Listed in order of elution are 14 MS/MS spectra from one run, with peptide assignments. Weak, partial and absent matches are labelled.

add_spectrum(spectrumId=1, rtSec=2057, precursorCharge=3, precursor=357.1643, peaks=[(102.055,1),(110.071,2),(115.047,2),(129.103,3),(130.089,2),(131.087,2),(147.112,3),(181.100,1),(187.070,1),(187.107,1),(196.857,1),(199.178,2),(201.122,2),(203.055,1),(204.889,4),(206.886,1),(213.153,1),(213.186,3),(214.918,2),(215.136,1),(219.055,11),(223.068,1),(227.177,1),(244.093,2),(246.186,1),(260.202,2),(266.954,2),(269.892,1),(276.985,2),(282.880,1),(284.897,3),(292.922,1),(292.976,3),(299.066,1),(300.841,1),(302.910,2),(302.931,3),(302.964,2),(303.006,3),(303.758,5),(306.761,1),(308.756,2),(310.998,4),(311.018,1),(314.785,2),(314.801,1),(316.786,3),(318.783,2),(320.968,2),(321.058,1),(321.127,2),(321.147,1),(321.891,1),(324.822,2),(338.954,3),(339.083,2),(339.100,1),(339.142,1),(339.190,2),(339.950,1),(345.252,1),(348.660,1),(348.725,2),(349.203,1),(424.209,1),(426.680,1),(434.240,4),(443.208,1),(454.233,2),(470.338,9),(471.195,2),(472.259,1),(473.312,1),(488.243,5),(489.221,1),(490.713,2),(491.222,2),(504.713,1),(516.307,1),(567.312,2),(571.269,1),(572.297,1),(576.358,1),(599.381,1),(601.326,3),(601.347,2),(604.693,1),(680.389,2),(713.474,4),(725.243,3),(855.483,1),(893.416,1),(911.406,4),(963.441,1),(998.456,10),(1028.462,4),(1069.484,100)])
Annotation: none
Proposed peptide: not identified

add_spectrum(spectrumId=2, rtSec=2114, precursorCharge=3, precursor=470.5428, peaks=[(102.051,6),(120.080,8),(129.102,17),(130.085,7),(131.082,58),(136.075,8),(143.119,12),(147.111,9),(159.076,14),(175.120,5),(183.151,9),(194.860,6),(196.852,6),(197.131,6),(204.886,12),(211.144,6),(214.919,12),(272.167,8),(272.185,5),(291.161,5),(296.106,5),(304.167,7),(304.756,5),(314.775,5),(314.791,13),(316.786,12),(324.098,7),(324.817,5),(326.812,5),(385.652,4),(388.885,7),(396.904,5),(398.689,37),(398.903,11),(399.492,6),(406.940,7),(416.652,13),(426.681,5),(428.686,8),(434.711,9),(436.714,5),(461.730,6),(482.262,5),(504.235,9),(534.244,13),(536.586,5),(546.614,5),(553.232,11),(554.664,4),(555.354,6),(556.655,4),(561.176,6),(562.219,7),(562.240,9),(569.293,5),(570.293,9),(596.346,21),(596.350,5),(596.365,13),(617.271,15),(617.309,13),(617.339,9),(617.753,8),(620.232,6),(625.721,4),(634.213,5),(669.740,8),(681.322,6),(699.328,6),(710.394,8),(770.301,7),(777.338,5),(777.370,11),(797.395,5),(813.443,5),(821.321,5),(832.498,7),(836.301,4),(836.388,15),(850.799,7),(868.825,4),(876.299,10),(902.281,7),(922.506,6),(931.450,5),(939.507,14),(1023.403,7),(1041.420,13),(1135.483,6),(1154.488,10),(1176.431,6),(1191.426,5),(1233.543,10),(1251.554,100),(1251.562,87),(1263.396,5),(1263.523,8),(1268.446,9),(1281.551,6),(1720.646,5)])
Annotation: none
Proposed peptide: unidentified

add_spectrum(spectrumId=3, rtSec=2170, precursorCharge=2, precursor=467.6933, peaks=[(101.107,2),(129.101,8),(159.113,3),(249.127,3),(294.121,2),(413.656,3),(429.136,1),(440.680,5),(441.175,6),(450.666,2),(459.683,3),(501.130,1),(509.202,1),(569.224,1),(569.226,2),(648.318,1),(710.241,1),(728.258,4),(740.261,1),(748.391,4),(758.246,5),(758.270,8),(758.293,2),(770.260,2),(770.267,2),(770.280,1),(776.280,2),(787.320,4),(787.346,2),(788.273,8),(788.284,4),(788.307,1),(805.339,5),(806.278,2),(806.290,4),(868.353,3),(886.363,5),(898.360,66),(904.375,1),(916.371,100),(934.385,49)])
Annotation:
934.39,prec
788.27,b7
129.10,y1-H2O
805.34,y7
787.32,y7-H2O
249.13,a2
101.11,Imm-K
770.27,b7-H2O
294.12,y5++
501.13,b4
569.22,y5-H2O
788.31,y7-NH3
Proposed peptide: EFADSISK with a calcium ion in place of two protons (+37.947 Da) (unlocalised) (prob. 40%); or other (prob. 60%)

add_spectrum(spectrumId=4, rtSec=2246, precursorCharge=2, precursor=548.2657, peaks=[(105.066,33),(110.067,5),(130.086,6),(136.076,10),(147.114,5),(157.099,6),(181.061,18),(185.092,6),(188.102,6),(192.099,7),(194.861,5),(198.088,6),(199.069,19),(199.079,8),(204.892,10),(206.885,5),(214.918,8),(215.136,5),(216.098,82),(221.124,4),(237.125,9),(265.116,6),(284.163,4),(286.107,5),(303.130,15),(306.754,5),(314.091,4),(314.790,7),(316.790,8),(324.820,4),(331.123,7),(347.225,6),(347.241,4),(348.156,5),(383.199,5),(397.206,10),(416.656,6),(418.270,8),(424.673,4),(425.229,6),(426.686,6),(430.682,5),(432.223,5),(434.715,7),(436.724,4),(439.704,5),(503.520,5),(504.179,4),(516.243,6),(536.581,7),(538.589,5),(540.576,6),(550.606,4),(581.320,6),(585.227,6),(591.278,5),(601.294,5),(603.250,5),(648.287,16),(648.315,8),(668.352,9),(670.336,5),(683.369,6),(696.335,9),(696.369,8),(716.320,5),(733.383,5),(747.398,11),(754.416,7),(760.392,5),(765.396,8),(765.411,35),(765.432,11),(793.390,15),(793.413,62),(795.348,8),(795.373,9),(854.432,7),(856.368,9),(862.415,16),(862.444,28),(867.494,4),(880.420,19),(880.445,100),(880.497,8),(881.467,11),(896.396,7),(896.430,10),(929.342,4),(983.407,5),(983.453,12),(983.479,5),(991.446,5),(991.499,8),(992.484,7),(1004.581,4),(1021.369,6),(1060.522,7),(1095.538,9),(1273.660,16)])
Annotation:
880.45,y8
216.10,b2
793.41,y7
862.44,y8-H2O
199.07,b2-NH3
303.13,b3
136.08,Imm-Y
397.21,y7++
1095.54,prec
696.37,y6
418.27,y4
198.09,b2-H2O
188.10,a2
130.09,y1-NH3
581.32,y5
347.23,y3
286.11,b3-NH3
147.11,y1
Proposed peptide: SQSPS(+27.99)YASLK (prob. 85%); or other (prob. 15%)
Precursor mass error: -6.9 ppm; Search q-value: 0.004

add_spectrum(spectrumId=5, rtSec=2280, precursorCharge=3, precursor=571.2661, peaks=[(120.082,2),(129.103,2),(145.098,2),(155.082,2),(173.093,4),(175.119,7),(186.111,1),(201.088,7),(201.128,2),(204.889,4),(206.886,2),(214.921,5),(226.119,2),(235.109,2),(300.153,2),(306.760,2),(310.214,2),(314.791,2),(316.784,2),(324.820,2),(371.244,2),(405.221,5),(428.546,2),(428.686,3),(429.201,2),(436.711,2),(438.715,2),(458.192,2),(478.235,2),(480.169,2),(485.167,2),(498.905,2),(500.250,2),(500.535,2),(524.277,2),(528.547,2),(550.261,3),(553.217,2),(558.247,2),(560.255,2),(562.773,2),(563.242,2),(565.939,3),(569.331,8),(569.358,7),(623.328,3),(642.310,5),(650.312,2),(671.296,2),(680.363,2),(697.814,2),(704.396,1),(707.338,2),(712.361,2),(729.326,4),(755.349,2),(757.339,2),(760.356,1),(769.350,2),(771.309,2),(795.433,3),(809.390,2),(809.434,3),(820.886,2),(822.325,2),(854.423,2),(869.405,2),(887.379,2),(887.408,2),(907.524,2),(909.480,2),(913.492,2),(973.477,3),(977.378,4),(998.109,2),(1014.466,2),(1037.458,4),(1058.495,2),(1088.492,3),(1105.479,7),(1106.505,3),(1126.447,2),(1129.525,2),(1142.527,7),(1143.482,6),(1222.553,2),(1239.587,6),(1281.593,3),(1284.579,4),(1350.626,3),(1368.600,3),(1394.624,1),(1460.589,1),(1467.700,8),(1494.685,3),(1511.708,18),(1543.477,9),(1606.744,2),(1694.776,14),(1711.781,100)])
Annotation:
1511.71,y13
569.33,y5
201.09,b2
175.12,y1
1143.48,b10
642.31,y11++
173.09,a2
1494.69,y13-NH3
1126.45,b10-NH3
371.24,y3
429.20,b4
697.81,y12-H2O++
1058.50,y9
300.15,b3
820.89,y14++
1394.62,y12-H2O
Proposed peptide: AEVEPQPQPEPTPVR and a calcium ion in place of two protons (+37.947 Da), position not fixed by the fragments (prob. 90%)

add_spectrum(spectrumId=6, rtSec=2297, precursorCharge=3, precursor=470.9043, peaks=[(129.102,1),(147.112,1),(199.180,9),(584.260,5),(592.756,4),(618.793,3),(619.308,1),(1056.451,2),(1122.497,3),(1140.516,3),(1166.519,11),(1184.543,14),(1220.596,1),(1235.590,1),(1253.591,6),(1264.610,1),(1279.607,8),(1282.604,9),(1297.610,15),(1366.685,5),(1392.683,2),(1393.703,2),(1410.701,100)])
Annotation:
1297.61,y10
1184.54,y9
1166.52,y9-H2O
199.18,a2
1279.61,y10-H2O
584.26,y9-NH3++
1056.45,y8
129.10,y1-H2O
1264.61,b10
147.11,y1
Proposed peptide: LIKEFSIYMTK, carrying a calcium ion in place of two protons (+37.947 Da) at an undetermined site (prob. 40%); or other (prob. 60%)

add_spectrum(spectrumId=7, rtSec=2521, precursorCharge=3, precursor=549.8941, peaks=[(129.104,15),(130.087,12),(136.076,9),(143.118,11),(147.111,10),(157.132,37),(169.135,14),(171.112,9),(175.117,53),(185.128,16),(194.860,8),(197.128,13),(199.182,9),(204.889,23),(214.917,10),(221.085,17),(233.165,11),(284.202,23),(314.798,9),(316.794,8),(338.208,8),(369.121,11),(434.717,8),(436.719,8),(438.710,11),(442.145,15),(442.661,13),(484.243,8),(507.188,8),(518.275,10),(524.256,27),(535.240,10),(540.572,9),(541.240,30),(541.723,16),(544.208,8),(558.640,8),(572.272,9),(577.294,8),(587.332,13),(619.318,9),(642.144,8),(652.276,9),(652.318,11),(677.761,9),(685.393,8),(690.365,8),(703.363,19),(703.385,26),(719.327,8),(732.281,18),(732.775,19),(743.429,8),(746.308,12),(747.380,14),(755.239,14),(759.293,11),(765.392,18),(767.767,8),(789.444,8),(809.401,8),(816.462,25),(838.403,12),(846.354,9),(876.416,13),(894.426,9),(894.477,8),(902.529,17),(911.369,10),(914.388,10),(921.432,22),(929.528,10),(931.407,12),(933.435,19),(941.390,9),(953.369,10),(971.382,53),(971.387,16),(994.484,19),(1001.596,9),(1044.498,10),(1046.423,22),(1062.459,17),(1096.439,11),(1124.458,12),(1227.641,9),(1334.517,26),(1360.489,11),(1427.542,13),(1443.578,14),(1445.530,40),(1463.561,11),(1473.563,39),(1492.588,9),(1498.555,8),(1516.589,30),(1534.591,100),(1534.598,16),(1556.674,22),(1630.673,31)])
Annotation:
1534.59,y12
175.12,y1
1445.53,y11-H2O
1473.56,b12
157.13,a2
1516.59,y12-H2O
524.26,y4
1334.52,y10
1046.42,y8
732.28,y11++
765.39,y6
185.13,b2
755.24,b6
747.38,y6-H2O
876.42,y7-NH3
652.32,y5
759.29,y12-NH3++
1463.56,y11
438.71,y7-NH3++
136.08,Imm-Y
Proposed peptide: LAEC(+57.02)QDQLQGYER plus a calcium ion in place of two protons (+37.947 Da), site not determined (prob. 90%)

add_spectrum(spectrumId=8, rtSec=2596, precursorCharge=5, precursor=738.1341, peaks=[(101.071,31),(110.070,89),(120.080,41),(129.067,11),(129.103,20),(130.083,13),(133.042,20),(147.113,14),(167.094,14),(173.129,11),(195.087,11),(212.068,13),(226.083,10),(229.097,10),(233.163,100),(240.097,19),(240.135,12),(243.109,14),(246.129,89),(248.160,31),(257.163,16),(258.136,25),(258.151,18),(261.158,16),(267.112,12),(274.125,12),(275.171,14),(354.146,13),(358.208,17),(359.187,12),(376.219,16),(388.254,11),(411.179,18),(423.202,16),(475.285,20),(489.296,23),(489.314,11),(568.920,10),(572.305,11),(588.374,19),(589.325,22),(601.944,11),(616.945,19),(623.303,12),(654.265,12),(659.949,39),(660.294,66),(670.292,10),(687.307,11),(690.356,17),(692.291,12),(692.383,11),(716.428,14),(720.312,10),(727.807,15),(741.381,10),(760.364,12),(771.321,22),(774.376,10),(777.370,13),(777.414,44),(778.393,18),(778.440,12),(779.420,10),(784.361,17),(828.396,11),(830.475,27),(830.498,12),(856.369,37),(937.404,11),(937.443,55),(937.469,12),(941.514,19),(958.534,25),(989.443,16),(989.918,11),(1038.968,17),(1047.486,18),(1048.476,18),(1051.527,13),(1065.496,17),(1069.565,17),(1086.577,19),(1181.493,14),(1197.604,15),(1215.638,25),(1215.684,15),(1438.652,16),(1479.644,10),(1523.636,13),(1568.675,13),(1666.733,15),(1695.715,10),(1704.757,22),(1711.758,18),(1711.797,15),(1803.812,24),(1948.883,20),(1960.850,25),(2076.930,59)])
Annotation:
110.07,Imm-H
246.13,a2
937.44,y8
777.41,y7
101.07,Imm-Q
771.32,b13-H2O++
589.33,y5
133.04,a1
129.10,y1-H2O
475.29,y4
1048.48,y9-NH3
411.18,b3
1047.49,y9-H2O
1065.50,y9
275.17,y2
147.11,y1
274.13,b2
572.31,y5-NH3
388.25,y3
Proposed peptide: C(+57.02)IHSGAM(+57.02)PQNYQDSLGHEVIVNNQC(+57.02)STNSLQK (prob. 30%); or C(+57.02)IHSGAMPQNYQDSLGH(+57.02)EVIVNNQC(+57.02)STNSLQK (prob. 5%); or other (prob. 65%)

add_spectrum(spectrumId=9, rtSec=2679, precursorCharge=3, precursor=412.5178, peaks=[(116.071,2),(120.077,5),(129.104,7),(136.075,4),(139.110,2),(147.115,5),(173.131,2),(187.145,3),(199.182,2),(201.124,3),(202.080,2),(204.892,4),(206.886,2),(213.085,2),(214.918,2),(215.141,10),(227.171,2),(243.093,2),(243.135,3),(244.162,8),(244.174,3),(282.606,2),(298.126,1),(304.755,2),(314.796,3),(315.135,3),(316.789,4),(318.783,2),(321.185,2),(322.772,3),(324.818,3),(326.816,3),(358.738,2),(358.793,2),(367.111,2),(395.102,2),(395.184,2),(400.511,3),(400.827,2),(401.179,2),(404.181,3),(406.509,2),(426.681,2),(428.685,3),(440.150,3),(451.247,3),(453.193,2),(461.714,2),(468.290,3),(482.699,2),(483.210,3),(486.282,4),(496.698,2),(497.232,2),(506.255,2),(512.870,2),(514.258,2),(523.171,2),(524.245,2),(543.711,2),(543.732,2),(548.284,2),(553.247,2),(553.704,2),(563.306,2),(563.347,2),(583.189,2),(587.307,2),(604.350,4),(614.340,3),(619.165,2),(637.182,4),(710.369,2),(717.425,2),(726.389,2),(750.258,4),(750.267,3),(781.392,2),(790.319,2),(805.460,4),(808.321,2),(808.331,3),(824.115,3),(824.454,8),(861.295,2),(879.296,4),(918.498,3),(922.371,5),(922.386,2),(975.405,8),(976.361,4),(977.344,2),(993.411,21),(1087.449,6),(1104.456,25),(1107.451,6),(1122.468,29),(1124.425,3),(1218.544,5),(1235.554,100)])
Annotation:
1122.47,y10
1104.46,y10-H2O
993.41,y9
215.14,a2
975.41,y9-H2O
244.16,y2
129.10,y1-H2O
147.12,y1
750.26,b7
879.30,b8
243.14,b2
468.29,y4-H2O
406.51,prec-H2O+++
922.39,y8
861.30,b8-H2O
Proposed peptide: LEAPDADELPK + a calcium ion in place of two protons (+37.947 Da) (site open) (prob. 90%)

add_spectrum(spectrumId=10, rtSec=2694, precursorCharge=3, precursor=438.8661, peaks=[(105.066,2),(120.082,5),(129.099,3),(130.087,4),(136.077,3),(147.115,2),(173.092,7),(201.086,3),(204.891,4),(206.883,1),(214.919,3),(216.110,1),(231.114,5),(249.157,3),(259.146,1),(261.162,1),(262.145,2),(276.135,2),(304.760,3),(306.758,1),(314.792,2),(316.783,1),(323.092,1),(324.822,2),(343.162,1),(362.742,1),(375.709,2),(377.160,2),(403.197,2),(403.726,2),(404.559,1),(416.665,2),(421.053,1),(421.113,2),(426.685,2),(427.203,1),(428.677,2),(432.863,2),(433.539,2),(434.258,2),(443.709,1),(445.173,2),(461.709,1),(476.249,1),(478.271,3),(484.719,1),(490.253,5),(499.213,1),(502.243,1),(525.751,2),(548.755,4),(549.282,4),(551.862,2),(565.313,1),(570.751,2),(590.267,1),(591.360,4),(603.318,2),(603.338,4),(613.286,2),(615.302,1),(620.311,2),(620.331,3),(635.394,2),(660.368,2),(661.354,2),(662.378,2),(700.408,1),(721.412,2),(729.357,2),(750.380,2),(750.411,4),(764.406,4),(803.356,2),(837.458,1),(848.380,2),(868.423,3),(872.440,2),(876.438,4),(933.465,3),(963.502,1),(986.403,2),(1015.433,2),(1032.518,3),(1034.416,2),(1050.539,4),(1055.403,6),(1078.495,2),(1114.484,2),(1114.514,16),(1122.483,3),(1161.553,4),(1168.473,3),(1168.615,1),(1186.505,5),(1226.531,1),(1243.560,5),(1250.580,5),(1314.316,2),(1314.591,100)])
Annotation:
1314.59,prec
1114.51,y9
173.09,a2
1055.40,b9
1243.56,y10
130.09,y1-NH3
548.76,y9-H2O++
201.09,b2
1168.47,b10
613.29,y10-H2O++
432.86,prec-H2O+++
1015.43,y8
147.12,y1
443.71,y7++
499.21,y8-H2O++
1226.53,y10-NH3
Proposed peptide: AEVEAIM(+15.99)EQLK + a calcium ion in place of two protons (+37.947 Da) (site open) (prob. 90%)

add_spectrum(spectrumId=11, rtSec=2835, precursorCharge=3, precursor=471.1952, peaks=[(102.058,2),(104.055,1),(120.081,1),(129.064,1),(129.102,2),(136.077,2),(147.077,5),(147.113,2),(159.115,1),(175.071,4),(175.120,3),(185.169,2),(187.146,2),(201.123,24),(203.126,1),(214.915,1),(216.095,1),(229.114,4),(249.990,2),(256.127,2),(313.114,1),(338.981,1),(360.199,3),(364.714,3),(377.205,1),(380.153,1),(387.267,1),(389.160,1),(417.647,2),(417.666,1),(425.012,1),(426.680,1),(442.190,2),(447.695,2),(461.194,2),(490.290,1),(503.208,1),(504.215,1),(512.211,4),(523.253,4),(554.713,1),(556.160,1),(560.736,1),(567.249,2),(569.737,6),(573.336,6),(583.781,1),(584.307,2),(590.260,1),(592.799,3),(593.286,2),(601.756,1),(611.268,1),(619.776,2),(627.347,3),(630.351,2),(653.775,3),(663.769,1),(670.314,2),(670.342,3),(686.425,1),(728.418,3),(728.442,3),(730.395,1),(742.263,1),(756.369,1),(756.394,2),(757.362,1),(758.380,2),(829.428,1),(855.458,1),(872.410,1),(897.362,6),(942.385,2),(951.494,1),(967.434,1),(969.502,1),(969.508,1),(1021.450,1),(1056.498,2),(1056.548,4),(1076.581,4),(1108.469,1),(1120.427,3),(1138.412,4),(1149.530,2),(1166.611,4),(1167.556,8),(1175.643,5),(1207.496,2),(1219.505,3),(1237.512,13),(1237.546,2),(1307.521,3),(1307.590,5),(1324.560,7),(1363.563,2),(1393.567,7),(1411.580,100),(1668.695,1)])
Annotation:
1411.58,prec
1237.51,y10
1324.56,y11
569.74,y9++
147.08,a2
175.07,b2
523.25,y4
512.21,y8++
653.78,y11-H2O++
175.12,y1
360.20,y3
1219.51,y10-H2O
1120.43,y9-H2O
1307.52,y11-NH3
670.34,y5
256.13,b3-H2O
136.08,Imm-Y
442.19,y11+++
742.26,b7
757.36,y6
380.15,y9+++
389.16,b4
503.21,y8-H2O++
120.08,Imm-F
556.16,b5
Proposed peptide: SSVDEVSFYANR and a calcium ion in place of two protons (+37.947 Da), position not fixed by the fragments (prob. 90%)

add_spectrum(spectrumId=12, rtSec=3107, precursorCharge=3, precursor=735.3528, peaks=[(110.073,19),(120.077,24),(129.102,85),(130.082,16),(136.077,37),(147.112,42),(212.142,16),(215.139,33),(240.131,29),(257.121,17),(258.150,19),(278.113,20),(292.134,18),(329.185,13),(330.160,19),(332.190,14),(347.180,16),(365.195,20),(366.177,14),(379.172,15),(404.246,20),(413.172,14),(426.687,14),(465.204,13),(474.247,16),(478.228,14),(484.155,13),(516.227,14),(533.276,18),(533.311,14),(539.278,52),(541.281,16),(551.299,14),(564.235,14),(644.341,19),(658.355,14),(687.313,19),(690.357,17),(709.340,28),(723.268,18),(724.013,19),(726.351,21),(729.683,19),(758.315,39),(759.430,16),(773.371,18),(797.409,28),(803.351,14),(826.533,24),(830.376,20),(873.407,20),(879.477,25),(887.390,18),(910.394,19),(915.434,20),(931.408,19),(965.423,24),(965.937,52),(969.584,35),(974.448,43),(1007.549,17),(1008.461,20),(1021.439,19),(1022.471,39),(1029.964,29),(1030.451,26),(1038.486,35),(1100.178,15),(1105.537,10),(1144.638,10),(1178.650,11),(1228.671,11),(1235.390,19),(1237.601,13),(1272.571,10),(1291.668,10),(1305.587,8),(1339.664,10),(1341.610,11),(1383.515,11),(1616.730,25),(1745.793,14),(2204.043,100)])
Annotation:
2204.04,prec
129.10,y1-H2O
965.94,y18-NH3++
974.45,y18++
147.11,y1
1022.47,b10
136.08,Imm-Y
1038.49,y19++
240.13,b2-NH3
1029.96,y19-NH3++
120.08,b2-H2O++
729.68,prec-NH3+++
887.39,b16++
332.19,y3
Proposed peptide: KQGGSQSSYVLQTEELVANK, carrying a potassium ion in place of a proton (+37.956 Da) at an undetermined site (prob. 25%); or other (prob. 75%)

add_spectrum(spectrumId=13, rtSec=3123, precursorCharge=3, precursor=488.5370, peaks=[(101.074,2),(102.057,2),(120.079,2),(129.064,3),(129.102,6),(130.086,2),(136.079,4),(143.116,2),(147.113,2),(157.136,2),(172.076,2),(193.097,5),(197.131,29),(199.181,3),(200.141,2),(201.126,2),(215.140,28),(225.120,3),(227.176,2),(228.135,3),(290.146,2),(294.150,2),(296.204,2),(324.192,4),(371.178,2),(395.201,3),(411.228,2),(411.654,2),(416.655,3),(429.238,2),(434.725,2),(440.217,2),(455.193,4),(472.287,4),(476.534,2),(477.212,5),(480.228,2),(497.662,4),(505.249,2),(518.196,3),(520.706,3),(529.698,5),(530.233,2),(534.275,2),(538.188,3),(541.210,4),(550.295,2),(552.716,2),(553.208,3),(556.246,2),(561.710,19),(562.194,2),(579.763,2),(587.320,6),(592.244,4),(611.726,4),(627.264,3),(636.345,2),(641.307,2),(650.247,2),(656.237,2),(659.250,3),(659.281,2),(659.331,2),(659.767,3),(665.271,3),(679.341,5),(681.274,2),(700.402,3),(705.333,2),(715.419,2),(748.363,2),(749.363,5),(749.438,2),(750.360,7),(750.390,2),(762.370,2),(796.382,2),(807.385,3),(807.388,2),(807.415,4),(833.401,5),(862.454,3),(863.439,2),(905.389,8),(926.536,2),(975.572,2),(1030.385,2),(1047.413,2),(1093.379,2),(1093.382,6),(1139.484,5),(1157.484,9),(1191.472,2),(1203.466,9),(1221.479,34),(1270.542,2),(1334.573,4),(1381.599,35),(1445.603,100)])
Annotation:
1221.48,y10
215.14,a2
561.71,y9++
1157.48,y10-CH4SO
1203.47,y10-H2O
905.39,b8-H2O
129.10,y1-H2O
477.21,y4-CH4SO
324.19,b3-H2O
1334.57,y11
592.24,y5-CH4SO
541.21,y4
225.12,b2-H2O
518.20,y8++
102.06,a1
130.09,y1-NH3
147.11,y1
656.24,y5
411.23,b4-H2O
659.28,y11-NH3++
294.15,y2
429.24,b4
Proposed peptide: EIVSDLIDSC(+57.02)M(+15.99)K with a calcium ion in place of two protons (+37.947 Da) (unlocalised) (prob. 90%)

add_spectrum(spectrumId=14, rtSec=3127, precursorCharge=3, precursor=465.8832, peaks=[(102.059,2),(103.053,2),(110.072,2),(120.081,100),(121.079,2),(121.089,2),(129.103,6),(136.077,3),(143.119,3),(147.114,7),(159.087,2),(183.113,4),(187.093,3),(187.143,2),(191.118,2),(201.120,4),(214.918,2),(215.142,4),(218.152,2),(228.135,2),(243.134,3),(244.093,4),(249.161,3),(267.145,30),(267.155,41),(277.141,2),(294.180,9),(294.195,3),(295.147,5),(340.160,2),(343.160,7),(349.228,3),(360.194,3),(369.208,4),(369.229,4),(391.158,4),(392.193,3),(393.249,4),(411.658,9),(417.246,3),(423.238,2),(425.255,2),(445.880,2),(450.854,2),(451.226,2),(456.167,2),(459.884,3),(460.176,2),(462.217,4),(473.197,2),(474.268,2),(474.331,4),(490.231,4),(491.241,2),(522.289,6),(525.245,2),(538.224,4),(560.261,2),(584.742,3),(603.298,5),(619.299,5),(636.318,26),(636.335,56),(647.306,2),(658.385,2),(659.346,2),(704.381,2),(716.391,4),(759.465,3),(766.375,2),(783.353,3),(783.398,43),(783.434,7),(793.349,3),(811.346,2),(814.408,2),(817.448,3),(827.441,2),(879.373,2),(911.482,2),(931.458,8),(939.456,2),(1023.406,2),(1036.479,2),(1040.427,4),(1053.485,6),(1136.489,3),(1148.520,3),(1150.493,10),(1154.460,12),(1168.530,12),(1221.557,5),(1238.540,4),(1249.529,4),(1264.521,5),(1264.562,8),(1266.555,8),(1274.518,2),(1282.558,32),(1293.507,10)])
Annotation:
1282.56,y11
1168.53,y10
1150.49,y10-H2O
294.18,y5++
1264.56,y11-H2O
147.11,y1
343.16,b3
129.10,y1-H2O
1053.49,y9
1249.53,b11
201.12,y2-NH3
459.88,prec-H2O+++
228.14,b2
474.27,y4
1036.48,y9-NH3
658.39,y6
218.15,y2
Proposed peptide: LNDLEDALQQAK with a calcium ion in place of two protons (+37.947 Da) (unlocalised) (prob. 90%)

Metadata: Species listed for the study: Pan troglodytes and Pongo pygmaeus. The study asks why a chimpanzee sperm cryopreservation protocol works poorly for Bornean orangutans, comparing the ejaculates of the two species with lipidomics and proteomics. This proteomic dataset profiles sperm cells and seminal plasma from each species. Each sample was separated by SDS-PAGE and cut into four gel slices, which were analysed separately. Experimental condition: material: sperm cells. The digestion used trypsin. Instrument used: Orbitrap Fusion.